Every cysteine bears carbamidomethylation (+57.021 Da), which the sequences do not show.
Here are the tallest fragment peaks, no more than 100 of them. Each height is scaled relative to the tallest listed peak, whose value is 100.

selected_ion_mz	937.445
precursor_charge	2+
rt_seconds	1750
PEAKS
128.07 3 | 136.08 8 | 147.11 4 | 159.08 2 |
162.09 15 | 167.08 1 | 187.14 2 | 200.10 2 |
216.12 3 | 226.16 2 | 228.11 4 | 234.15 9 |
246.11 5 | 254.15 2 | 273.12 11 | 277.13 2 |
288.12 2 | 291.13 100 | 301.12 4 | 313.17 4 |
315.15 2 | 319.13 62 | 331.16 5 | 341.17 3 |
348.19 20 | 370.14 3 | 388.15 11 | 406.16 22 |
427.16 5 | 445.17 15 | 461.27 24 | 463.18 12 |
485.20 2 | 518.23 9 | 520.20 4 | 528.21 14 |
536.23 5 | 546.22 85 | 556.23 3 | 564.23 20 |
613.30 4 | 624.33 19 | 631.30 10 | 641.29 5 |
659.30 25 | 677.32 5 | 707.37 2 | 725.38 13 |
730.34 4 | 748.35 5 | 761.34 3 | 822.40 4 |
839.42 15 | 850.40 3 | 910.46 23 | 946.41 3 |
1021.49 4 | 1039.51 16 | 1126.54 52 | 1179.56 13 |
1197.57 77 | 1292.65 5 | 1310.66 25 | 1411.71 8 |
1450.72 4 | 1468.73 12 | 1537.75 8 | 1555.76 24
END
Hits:
* [Delta:H(2)C(2)]-EYSGTIASEANTYLNSK (0.90)
Calculated mass: 1872.8741 Da | Intensity explained: 86% | Cleavages seen: 15 of 16 | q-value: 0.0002 | Precursor neutral mass: 1872.875 Da
Peak identities:
291.13  a(2)
546.22  b(5)-H2O
1197.57  y(11)
319.13  b(2)
1126.54  y(10)
1310.66  y(12)
659.30  b(6)-H2O
1555.76  y(15)
461.27  y(4)
910.46  y(8)
406.16  b(3)
564.23  b(5)
348.19  y(3)
624.33  y(5)
1039.51  y(9)
839.42  y(7)
445.17  b(4)-H2O
725.38  y(6)
1179.56  y(11)-H2O
1468.73  y(14)
388.15  b(3)-H2O
234.15  y(2)
1411.71  y(13)
136.08  immonium Y
1537.75  y(15)-H2O
748.35  b(7)
246.11  int(SGT)
1292.65  y(12)-H2O
677.32  b(6)
331.16  y(3)-NH3
536.23  a(5)
1450.72  y(14)-H2O
1021.49  y(9)-H2O
730.34  b(7)-H2O
822.40  y(7)-NH3
147.11  y(1)
301.12  b(2)-H2O
946.41  b(9)-H2O
128.07  a(1)
707.37  y(6)-H2O
159.08  int(GT)
288.12  int(ASE)

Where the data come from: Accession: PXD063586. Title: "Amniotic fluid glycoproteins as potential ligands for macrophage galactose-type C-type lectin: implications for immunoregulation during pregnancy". Taxon: Homo sapiens. Experimental condition: material: amniotic fluid. The proteins underwent trypsin digestion. Acquired on Orbitrap Exploris 480.